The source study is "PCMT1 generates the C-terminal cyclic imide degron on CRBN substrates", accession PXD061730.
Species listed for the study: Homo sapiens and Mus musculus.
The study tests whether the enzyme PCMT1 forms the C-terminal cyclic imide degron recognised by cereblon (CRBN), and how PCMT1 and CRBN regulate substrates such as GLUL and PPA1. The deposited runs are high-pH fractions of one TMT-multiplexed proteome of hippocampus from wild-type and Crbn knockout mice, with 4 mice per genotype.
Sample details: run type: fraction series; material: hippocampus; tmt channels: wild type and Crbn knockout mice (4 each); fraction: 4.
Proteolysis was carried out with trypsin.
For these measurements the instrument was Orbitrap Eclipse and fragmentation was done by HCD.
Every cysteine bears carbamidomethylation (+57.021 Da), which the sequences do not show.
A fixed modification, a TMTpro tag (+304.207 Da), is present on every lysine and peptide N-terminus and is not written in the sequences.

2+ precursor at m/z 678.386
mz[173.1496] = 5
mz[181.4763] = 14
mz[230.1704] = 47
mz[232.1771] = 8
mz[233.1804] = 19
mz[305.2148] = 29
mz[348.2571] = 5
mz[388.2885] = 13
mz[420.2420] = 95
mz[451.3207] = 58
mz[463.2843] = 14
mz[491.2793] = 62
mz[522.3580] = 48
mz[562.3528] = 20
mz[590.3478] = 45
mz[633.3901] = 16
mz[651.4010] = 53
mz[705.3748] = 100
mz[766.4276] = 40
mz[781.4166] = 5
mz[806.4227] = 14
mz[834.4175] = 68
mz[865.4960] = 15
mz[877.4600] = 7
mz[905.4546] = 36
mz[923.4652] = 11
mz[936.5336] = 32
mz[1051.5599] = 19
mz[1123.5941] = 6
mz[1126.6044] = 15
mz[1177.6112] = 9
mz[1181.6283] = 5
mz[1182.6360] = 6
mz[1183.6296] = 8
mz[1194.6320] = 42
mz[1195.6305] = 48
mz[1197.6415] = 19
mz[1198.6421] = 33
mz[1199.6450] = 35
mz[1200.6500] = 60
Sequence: DAVDEAK [99%]
Chemical formula: C46[13C]14H100N10[15N]4O20 | Calculated mass: 1354.7589 Da | Backbone bonds with an ion: 6 of 6 | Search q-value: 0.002 | Stretches of unproven order: none
Marked peaks:
mz[173.1496] = 5 = unknown
mz[181.4763] = 14 = unknown
mz[230.1704] = 47 = unknown
mz[232.1771] = 8 = unknown
mz[233.1804] = 19 = unknown
mz[305.2148] = 29 = intact tag
mz[348.2571] = 5 = unknown
mz[388.2885] = 13 = unknown
mz[420.2420] = 95 = b1
mz[451.3207] = 58 = y1
mz[463.2843] = 14 = a2
mz[491.2793] = 62 = b2
mz[522.3580] = 48 = y2
mz[562.3528] = 20 = a3
mz[590.3478] = 45 = b3
mz[633.3901] = 16 = y3-H2O
mz[651.4010] = 53 = y3
mz[705.3748] = 100 = b4
mz[766.4276] = 40 = y4
mz[781.4166] = 5 = unknown
mz[806.4227] = 14 = a5
mz[834.4175] = 68 = b5
mz[865.4960] = 15 = y5
mz[877.4600] = 7 = a6
mz[905.4546] = 36 = b6
mz[923.4652] = 11 = unknown
mz[936.5336] = 32 = y6
mz[1051.5599] = 19 = unknown
mz[1123.5941] = 6 = unknown
mz[1126.6044] = 15 = unknown
mz[1177.6112] = 9 = unknown
mz[1181.6283] = 5 = unknown
mz[1182.6360] = 6 = unknown
mz[1183.6296] = 8 = unknown
mz[1194.6320] = 42 = unknown
mz[1195.6305] = 48 = unknown
mz[1197.6415] = 19 = unknown
mz[1198.6421] = 33 = unknown
mz[1199.6450] = 35 = unknown
mz[1200.6500] = 60 = unknown